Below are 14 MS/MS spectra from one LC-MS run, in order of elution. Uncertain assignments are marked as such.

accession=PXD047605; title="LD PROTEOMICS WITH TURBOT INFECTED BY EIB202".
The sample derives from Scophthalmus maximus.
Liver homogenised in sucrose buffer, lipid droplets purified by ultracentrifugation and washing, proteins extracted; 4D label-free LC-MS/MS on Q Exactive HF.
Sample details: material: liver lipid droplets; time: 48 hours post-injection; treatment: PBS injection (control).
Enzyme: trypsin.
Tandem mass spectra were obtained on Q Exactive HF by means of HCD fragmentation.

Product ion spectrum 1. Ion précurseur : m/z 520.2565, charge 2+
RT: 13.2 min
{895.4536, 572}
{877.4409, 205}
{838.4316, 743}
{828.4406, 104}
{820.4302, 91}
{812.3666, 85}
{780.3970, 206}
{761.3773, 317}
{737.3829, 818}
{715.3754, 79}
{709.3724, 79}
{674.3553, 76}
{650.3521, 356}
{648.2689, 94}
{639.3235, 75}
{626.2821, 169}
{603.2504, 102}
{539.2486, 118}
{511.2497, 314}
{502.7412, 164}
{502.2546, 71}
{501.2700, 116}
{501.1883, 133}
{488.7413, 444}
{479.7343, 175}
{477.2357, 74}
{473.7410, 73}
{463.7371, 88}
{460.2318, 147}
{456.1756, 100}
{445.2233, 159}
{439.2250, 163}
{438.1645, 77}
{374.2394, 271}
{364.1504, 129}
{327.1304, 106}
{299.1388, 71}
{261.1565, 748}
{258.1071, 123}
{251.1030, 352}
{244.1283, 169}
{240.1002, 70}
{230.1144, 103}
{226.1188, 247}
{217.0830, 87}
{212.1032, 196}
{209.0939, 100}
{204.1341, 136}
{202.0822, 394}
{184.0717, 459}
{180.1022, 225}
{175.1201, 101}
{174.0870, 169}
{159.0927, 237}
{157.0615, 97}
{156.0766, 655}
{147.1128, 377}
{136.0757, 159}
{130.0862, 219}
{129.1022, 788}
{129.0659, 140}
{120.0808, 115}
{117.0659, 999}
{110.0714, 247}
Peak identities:
y1 +K: 147.1128
y2 +N: 261.1565
y3 +L: 374.2394
y5 +EF: 650.3521
y6 +S: 737.3829
y7 +T: 838.4316
y8 +G: 895.4536
b2 +(+57.02)-SG: 202.0822
y1-H2O: 129.1022
y1-NH3: 130.0862
y2-NH3: 244.1283
y8-H2O: 877.4409
y8-H2O++: 439.2250
b2-H2O: 184.0717
b6-H2O: 648.2689
a1: 117.0659
a2: 174.0870
precursor-H2O++: 511.2497
int. SE: 217.0830
int. SEF: 364.1504
int. SEFL: 477.2357
imm F: 120.0808
Candidate: (+57.02)-SGTSEFLNK
Match confidence: highly likely, 85%
Runners-up: something else (less likely, 15%)
Calculated monoisotopic mass: 1038.4982 Da
Intensity explained: 56%

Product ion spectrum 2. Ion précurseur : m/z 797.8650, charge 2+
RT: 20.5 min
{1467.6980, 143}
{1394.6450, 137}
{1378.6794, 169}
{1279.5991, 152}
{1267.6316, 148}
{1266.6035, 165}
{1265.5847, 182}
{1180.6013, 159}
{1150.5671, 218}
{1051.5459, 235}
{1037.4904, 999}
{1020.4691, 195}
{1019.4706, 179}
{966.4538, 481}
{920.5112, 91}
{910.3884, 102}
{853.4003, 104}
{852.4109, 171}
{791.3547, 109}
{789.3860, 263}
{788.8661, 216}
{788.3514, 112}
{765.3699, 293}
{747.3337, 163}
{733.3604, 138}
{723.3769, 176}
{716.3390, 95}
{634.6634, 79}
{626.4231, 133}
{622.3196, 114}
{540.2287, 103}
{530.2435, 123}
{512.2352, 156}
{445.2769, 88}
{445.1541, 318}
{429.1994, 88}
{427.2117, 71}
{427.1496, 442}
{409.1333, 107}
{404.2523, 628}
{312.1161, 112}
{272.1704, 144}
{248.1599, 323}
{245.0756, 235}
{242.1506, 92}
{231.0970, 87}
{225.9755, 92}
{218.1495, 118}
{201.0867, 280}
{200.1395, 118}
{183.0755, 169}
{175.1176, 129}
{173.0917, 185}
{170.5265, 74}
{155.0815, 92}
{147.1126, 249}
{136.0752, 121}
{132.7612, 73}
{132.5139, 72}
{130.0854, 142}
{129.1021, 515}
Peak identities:
y1 +K: 147.1126
y2 +T: 248.1599
y4 +GV: 404.2523
y5 +W(+31.99): 622.3196
y7 +ET: 852.4109
y8 +N: 966.4538
y9 +A: 1037.4904
y10 +I: 1150.5671
y12 +ED: 1394.6450
b2 +EA: 201.0867
b4 +ED: 445.1541
y1-H2O: 129.1021
y1-NH3: 130.0854
y9-H2O: 1019.4706
y9-NH3: 1020.4691
b2-H2O: 183.0755
b3-H2O: 312.1161
b4-H2O: 427.1496
b5-H2O: 540.2287
a2: 173.0917
precursor-H2O++: 788.8661
int. ET: 231.0970
int. ED: 245.0756
int. AEDI: 429.1994
Candidate: EAEDIANETW(+31.99)GVTK
Match confidence: highly likely, 90%
Calculated monoisotopic mass: 1593.7158 Da
Intensity explained: 57%

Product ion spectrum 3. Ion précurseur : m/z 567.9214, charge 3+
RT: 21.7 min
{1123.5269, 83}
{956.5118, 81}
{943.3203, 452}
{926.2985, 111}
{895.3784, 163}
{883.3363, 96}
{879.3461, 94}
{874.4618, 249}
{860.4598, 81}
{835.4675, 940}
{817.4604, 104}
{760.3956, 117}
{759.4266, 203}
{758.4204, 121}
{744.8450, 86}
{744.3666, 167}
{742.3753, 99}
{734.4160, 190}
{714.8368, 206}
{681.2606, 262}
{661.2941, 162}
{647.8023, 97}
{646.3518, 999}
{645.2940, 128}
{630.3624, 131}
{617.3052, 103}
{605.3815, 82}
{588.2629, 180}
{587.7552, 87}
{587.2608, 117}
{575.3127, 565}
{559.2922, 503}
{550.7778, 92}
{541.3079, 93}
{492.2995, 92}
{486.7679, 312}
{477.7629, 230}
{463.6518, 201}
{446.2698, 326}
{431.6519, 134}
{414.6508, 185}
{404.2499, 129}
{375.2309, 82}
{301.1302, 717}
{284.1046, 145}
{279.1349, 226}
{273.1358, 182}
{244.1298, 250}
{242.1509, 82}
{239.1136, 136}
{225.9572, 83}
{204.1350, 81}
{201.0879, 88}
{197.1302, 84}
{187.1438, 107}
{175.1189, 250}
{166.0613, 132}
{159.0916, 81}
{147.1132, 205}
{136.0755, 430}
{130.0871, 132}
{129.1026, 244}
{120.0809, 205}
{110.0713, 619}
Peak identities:
y1 +R: 175.1189
y3 +LS: 375.2309
y4 +A: 446.2698
y5 +E: 575.3127
y6 +A: 646.3518
y7 +L: 759.4266
y8 +D: 874.4618
b6: 681.2606
b7++ +M(+15.99): 414.6508
b8 +D: 943.3203
y12-H2O++: 645.2940
b8-NH3: 926.2985
b8-NH3++: 463.6518
a2: 239.1136
imm H: 110.0713
Candidate: HEQN(+0.98)GNM(+15.99)DLAEALSR
Match confidence: highly likely, 85%
Runners-up: HEQNGN(+0.98)M(+15.99)DLAEALSR (less likely, 15%)
Calculated monoisotopic mass: 1700.7424 Da
Intensity explained: 36%

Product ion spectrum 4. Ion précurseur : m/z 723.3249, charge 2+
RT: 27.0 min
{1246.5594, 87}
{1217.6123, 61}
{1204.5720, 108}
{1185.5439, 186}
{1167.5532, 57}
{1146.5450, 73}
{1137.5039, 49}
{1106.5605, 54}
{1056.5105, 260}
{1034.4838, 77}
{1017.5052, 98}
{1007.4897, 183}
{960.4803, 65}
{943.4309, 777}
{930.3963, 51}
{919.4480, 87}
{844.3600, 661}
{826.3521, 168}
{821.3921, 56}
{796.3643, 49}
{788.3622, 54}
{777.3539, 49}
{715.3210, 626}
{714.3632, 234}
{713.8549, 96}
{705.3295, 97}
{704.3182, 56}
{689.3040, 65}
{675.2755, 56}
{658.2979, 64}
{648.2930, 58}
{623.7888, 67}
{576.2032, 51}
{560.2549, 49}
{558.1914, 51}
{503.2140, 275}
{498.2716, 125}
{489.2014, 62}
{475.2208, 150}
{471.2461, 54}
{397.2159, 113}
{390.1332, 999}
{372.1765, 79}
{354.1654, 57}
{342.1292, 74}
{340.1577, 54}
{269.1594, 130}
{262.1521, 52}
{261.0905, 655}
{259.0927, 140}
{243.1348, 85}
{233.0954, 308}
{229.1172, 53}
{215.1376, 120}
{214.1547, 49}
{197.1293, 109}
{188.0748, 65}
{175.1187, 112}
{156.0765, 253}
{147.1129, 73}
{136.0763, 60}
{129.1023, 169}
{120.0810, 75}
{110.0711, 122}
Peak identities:
y1 +H: 156.0765
y2 +L: 269.1594
y4 +GA: 397.2159
y5 +T: 498.2716
y6 +C(+57.02): 658.2979
y7 +G: 715.3210
y8 +E: 844.3600
y9 +V: 943.4309
y10 +I: 1056.5105
y11 +E: 1185.5439
b2 +ME: 261.0905
b3 +E: 390.1332
b4 +I: 503.2140
b7 +VEG: 788.3622
y8-H2O: 826.3521
y11-H2O: 1167.5532
a2: 233.0954
a4: 475.2208
int. EI-CO: 215.1376
int. VE: 229.1172
int. EI: 243.1348
int. EE: 259.0927
int. EEI-H2O: 354.1654
int. EEI: 372.1765
int. EEIV: 471.2461
imm H: 110.0711
Candidate: MEEIVEGC(+57.02)TGALH
Match confidence: almost certain, 99%
Calculated monoisotopic mass: 1444.6327 Da
Intensity explained: 69%

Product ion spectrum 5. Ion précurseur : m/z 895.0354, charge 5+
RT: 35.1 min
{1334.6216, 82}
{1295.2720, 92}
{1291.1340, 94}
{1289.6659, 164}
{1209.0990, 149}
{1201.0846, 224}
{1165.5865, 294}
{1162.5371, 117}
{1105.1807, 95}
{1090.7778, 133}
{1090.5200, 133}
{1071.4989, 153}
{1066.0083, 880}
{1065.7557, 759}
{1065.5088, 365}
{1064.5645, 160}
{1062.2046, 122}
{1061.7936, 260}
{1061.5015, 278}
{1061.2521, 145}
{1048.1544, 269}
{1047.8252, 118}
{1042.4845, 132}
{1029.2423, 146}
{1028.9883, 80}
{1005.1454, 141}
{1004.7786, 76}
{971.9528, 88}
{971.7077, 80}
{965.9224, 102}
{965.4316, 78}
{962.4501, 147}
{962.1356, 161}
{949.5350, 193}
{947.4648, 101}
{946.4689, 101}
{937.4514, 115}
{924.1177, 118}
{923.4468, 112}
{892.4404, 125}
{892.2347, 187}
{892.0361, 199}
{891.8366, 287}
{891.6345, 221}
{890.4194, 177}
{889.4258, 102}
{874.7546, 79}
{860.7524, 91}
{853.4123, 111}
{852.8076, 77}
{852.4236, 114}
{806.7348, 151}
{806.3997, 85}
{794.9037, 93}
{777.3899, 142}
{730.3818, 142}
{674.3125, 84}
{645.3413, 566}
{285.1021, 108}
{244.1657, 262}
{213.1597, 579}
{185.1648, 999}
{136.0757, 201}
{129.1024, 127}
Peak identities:
y2 +PK: 244.1657
y9: 949.5350
y10 +N(+0.98): 1064.5645
y12 +PQ: 1289.6659
y12++: 645.3413
y21++: 1165.5865
y21+++: 777.3899
y22++ +S: 1209.0990
y22+++: 806.3997
y23+++ +Y: 860.7524
y25+++ +TS: 923.4468
y28+++ +EED: 1047.8252
y30+++ +TA: 1105.1807
y32+++ +TA: 1162.5371
b2 +IV: 213.1597
b13++: 730.3818
b14++ +E: 794.9037
b15++ +D: 852.4236
b19++: 1071.4989
b28+++: 1061.5015
y1-H2O: 129.1024
b17-H2O++: 937.4514
a2: 185.1648
precursor-NH3^5: 891.6345
imm Y: 136.0757
y22+++ iso1: 806.7348
precursor-NH3^5 iso1: 891.8366
precursor-NH3^5 iso2: 892.0361
precursor-NH3^5 iso3: 892.2347
y28+++ iso1: 1048.1544
Candidate: IVFTKPHYTATAEEDTSYSPVNDKEKDDPQN(+0.98)GTYIGLTPK
Match confidence: highly likely, 90%
Calculated monoisotopic mass: 4470.1391 Da
Intensity explained: 54%

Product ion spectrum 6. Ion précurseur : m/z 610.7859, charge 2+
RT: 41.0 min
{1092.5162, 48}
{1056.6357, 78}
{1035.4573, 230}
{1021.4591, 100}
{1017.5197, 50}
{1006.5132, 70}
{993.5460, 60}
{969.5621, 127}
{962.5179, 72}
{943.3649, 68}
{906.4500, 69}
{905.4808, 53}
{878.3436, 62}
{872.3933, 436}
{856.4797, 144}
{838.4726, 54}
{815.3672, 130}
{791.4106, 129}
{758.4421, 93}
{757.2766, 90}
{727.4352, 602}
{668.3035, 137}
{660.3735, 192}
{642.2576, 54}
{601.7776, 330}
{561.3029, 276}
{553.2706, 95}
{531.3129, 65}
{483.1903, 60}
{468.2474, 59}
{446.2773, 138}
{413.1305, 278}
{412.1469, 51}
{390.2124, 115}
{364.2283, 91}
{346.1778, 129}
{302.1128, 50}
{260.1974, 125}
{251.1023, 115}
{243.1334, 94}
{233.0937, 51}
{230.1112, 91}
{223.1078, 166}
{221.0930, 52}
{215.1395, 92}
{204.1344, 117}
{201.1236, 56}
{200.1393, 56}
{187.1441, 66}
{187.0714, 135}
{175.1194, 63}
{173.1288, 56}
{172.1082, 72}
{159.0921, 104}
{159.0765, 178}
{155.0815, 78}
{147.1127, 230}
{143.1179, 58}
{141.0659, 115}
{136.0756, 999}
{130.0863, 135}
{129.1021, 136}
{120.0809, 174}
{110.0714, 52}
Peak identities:
y1 +K: 147.1127
y2 +L: 260.1974
y3 +W: 446.2773
y4 +N(+0.98): 561.3029
y5 +V: 660.3735
y6 +M: 791.4106
y7 +D: 906.4500
y8 +D: 1021.4591
y9 +A: 1092.5162
y1-H2O: 129.1021
y1-NH3: 130.0863
b4-H2O: 412.1469
b4-NH3: 413.1305
b6-H2O: 642.2576
b7-H2O: 757.2766
b8-H2O: 943.3649
a2: 172.1082
precursor-H2O++: 601.7776
imm W: 159.0921
Candidate: QADDMVN(+0.98)WLK
Match confidence: almost certain, 99%
Calculated monoisotopic mass: 1219.5543 Da
Intensity explained: 31%

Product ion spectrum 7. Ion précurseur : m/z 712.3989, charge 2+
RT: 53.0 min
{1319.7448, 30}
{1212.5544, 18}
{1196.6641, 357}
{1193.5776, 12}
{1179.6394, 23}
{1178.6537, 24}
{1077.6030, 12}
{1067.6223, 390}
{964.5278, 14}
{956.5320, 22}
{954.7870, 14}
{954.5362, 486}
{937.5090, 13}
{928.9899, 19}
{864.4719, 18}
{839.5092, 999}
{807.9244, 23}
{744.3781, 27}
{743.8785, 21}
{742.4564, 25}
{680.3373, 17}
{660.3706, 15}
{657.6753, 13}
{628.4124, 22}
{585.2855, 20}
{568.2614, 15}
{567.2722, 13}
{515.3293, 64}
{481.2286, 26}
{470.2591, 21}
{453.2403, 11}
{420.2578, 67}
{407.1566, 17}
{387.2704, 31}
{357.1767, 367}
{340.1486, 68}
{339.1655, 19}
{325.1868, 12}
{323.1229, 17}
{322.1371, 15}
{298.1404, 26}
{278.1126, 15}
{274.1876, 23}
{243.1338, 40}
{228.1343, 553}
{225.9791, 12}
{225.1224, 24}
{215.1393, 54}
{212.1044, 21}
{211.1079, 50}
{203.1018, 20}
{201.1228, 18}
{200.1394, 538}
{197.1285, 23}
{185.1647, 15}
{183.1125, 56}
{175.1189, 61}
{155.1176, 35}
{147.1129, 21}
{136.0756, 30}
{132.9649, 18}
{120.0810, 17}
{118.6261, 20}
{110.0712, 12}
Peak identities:
y1 +R: 175.1189
y2 +V: 274.1876
y3 +I: 387.2704
y4 +Q: 515.3293
y5 +I: 628.4124
y6 +N: 742.4564
y7 +P: 839.5092
y7++: 420.2578
y8 +D: 954.5362
y9 +I: 1067.6223
y10 +E: 1196.6641
b2 +NL: 228.1343
b3 +E: 357.1767
b4 +I: 470.2591
b5 +D: 585.2855
y8-NH3: 937.5090
y10-H2O: 1178.6537
y10-NH3: 1179.6394
b2-NH3: 211.1079
b3-H2O: 339.1655
b3-NH3: 340.1486
b5-H2O: 567.2722
b5-NH3: 568.2614
a2: 200.1394
int. PN: 212.1044
int. LE-CO: 215.1393
int. LE-H2O: 225.1224
int. LE: 243.1338
int. PNI: 325.1868
Candidate: NLEIDPNIQIVR
Match confidence: almost certain, 99%
Calculated monoisotopic mass: 1422.7831 Da
Intensity explained: 86%

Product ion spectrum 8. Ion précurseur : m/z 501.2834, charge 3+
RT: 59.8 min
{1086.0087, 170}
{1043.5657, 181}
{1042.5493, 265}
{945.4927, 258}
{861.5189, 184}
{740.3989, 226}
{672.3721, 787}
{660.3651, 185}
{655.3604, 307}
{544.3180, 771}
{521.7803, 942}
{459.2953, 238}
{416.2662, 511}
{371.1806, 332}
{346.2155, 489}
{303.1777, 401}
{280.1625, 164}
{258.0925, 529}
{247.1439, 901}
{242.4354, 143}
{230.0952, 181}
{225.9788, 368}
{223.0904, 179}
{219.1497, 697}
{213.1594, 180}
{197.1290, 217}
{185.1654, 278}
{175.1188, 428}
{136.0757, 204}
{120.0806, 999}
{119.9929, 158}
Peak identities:
y1 +R: 175.1188
y2 +Q: 303.1777
y3 +I: 416.2662
y4 +Q: 544.3180
y5 +Q: 672.3721
y7 +C(+57.02)I: 945.4927
y8 +P: 1042.5493
y8++: 521.7803
b2 +VF: 247.1439
b3 +V: 346.2155
b4 +L: 459.2953
y5-NH3: 655.3604
a2: 219.1497
int. VL-CO: 185.1654
int. VL: 213.1594
int. PC(+57.02)-CO: 230.0952
int. PC(+57.02): 258.0925
imm F: 120.0806
Candidate: VFVLPC(+57.02)IQQIQR picked at isotope +1
Match confidence: highly likely, 95%
Runners-up: VFVIPC(+57.02)IQQIQR picked at isotope +1 (less likely, 5%)
Calculated monoisotopic mass: 1499.8283 Da
Intensity explained: 77%

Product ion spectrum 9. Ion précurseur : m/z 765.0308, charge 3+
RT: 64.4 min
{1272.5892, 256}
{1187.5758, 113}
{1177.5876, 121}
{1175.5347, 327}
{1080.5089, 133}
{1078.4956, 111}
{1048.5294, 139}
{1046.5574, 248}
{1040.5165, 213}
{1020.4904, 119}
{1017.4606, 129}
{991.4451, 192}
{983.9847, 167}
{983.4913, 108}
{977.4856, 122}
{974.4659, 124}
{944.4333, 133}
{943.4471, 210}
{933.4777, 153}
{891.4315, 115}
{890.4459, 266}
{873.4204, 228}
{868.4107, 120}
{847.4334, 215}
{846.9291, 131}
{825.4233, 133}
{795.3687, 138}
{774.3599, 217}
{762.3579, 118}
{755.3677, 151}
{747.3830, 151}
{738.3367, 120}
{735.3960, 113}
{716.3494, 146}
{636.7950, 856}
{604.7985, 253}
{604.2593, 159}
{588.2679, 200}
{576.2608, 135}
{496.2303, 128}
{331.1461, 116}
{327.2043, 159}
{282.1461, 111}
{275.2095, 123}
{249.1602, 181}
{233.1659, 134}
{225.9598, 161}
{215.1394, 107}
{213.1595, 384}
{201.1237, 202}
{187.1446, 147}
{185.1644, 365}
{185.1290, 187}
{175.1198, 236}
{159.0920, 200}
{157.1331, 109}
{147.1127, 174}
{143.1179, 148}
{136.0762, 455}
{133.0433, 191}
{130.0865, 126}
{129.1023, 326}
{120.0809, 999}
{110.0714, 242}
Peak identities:
y1 +K: 147.1127
y7: 991.4451
y7++: 496.2303
y8 +S: 1078.4956
y9 +P: 1175.5347
y9++: 588.2679
y10 +P: 1272.5892
y10++: 636.7950
b3 +LGC(+57.02): 331.1461
b5 +C(+57.02)I: 604.2593
b7 +IG: 774.3599
b8 +V: 873.4204
b9 +F: 1020.4904
y1-H2O: 129.1023
y1-NH3: 130.0865
y4-H2O: 576.2608
y10-CH4SO++: 604.7985
a2: 143.1179
int. PPS: 282.1461
imm H: 110.0714
imm F: 120.0809
imm C(cam): 133.0433
imm Y: 136.0762
imm W: 159.0920
Candidate: LGC(+57.02)C(+57.02)IIGVFPPSPWNM(+15.99)YHK picked at isotope +1
Match confidence: highly likely, 95%
Calculated monoisotopic mass: 2291.0690 Da
Intensity explained: 49%

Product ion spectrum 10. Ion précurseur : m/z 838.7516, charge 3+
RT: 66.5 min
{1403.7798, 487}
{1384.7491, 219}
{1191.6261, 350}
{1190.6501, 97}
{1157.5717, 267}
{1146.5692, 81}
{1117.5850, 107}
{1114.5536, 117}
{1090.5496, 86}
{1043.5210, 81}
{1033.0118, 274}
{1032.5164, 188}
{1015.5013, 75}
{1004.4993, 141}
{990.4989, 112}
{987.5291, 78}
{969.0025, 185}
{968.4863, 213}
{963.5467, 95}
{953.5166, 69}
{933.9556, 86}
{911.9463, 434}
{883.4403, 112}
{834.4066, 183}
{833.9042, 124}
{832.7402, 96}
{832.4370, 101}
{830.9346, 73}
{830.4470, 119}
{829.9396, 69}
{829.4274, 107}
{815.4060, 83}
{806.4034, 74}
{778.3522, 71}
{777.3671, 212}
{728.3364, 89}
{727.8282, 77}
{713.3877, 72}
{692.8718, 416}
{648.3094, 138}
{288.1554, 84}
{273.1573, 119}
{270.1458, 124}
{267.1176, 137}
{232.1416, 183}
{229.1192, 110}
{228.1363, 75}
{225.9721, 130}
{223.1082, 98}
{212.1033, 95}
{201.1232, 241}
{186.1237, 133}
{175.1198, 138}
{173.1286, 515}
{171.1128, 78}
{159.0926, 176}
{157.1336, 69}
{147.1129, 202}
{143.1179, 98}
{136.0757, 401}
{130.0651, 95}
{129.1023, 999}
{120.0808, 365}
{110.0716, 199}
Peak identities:
y1 +R: 175.1198
y2 +G: 232.1416
y13++: 727.8282
y14++ +V: 777.3671
y15++ +I: 833.9042
y16++ +V: 883.4403
y17++ +G: 911.9463
y18++ +I: 968.4863
y20++ +GA: 1032.5164
y22++ +SY: 1157.5717
b2 +SL: 201.1232
b3 +S: 288.1554
b3-H2O: 270.1458
b9-H2O: 830.4470
a2: 173.1286
precursor-H2O+++: 832.7402
imm H: 110.0716
imm F: 120.0808
imm Y: 136.0757
y13++ iso1: 728.3364
y15++ iso1: 834.4066
y20++ iso1: 1033.0118
Candidate: SLSYGAIGVIVGHELTHGFDNN(+0.98)GR
Match confidence: highly likely, 85%
Runners-up: SLSYGAIGVIVGHELTHGFDN(+0.98)NGR (less likely, 5%)
Calculated monoisotopic mass: 2513.2299 Da
Intensity explained: 42%

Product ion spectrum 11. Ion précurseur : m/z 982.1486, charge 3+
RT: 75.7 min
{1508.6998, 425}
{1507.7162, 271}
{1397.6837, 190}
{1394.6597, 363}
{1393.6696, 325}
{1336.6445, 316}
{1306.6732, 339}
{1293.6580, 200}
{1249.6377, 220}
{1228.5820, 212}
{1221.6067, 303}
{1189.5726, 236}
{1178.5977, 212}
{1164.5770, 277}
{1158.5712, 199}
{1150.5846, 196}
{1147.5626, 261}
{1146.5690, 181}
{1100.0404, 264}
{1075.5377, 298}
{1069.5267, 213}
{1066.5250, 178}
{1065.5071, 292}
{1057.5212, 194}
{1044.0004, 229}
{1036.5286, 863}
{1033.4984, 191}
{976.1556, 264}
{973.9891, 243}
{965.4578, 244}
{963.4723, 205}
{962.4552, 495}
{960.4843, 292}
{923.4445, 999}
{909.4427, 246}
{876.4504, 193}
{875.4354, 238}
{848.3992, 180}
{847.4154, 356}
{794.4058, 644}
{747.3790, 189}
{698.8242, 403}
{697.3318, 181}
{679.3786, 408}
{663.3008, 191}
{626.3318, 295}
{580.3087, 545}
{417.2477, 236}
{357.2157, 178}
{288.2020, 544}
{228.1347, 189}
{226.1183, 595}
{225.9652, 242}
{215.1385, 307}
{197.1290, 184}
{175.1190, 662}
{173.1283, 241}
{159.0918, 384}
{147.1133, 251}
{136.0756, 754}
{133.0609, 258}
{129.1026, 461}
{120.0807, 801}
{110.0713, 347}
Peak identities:
y1 +R: 175.1190
y2 +I: 288.2020
y3 +E: 417.2477
y4 +Y: 580.3087
y5 +V: 679.3786
y6 +D: 794.4058
y7 +E: 923.4445
y8 +L: 1036.5286
y9 +Q: 1164.5770
y10 +G: 1221.6067
y11 +D: 1336.6445
y12 +G: 1393.6696
y12++: 697.3318
y13 +N: 1507.7162
b4: 357.2157
y9-H2O: 1146.5690
y9-NH3: 1147.5626
b3-H2O: 226.1183
b6-H2O: 626.3318
int. LT-H2O: 197.1290
int. LT: 215.1385
int. IN: 228.1347
imm Y: 136.0756
imm W: 159.0918
Candidate: GSVLTWSDINYSLNGDGQLEDVYEIR picked at isotope +1
Match confidence: about even, 55%
Runners-up: GSVLTWSDINYSLN(+0.98)GDGQLEDVYEIR (less likely, 35%); something else (less likely, 10%)

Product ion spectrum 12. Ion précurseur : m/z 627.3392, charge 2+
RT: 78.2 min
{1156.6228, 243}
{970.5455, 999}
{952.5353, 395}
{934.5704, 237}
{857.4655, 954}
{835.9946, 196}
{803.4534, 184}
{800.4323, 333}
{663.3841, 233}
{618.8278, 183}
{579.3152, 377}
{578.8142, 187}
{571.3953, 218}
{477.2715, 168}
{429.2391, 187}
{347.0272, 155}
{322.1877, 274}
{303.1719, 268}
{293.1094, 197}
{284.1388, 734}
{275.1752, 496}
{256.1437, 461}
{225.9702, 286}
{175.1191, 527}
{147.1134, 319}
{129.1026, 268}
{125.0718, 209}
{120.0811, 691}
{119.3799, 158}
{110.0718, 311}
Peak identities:
y1 +R: 175.1191
y2 +F: 322.1877
y5 +VLE: 663.3841
y6 +H: 800.4323
y7 +G: 857.4655
y7++: 429.2391
y8 +L: 970.5455
y9 +W: 1156.6228
y9++: 578.8142
b2 +PW: 284.1388
b7: 803.4534
y8-H2O: 952.5353
y8-NH3++: 477.2715
a2: 256.1437
precursor-NH3++: 618.8278
imm H: 110.0718
imm F: 120.0811
Candidate: PWLGHVLEFR
Match confidence: highly likely, 90%
Calculated monoisotopic mass: 1252.6717 Da
Intensity explained: 68%

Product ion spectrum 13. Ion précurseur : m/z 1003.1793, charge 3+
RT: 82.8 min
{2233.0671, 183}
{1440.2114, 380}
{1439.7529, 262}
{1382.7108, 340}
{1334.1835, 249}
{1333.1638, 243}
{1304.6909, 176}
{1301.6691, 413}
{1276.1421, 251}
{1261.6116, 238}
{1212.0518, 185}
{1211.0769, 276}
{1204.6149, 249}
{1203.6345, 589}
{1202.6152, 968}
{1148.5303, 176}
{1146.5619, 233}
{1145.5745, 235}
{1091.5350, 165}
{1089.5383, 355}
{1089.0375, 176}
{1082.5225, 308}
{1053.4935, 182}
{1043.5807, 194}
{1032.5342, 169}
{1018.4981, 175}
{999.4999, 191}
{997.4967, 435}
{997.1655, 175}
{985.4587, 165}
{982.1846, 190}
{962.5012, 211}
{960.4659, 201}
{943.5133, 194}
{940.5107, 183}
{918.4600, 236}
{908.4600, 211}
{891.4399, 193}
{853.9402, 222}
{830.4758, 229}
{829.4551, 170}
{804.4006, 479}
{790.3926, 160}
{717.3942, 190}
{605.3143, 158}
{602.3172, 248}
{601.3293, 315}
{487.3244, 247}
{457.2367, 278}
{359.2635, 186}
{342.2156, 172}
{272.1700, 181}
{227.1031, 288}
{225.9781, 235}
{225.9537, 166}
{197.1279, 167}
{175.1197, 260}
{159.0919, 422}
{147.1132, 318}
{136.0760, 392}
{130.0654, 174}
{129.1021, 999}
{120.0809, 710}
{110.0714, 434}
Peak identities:
y1 +K: 147.1132
y3 +VL: 359.2635
y4 +Q: 487.3244
y9: 1043.5807
y11 +EE: 1301.6691
y17++: 1053.4935
y18++ +A: 1089.0375
y19++ +I: 1145.5745
y22++ +DFL: 1333.1638
y23++ +V: 1382.7108
b3 +KNV: 342.2156
b4 +D: 457.2367
b6 +FL: 717.3942
b7 +I: 830.4758
b18++: 1082.5225
b20++ +WA: 1211.0769
y1-H2O: 129.1021
precursor-NH3+++: 997.1655
imm H: 110.0714
imm F: 120.0809
imm Y: 136.0760
imm W: 159.0919
precursor-NH3+++ iso1: 997.4967
y18++ iso1: 1089.5383
Candidate: KNVDFLIAEYFEHVEEAEWAVQVLK picked at isotope +1
Match confidence: almost certain, 99%
Calculated monoisotopic mass: 3005.5175 Da
Intensity explained: 45%

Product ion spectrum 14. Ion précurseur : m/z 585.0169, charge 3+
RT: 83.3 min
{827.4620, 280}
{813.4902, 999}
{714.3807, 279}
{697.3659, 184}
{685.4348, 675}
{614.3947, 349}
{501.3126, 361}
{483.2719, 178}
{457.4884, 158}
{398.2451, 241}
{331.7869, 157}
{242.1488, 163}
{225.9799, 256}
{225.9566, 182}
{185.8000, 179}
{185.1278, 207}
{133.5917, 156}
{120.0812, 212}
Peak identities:
y4: 501.3126
y5 +I: 614.3947
y6 +A: 685.4348
y7 +Q: 813.4902
b2 +IA: 185.1278
b7: 714.3807
b8 +I: 827.4620
int. IQ: 242.1488
Candidate: IALNTSNIIQAIVNLR
Match confidence: highly likely, 90%
Calculated monoisotopic mass: 1752.0258 Da
Intensity explained: 63%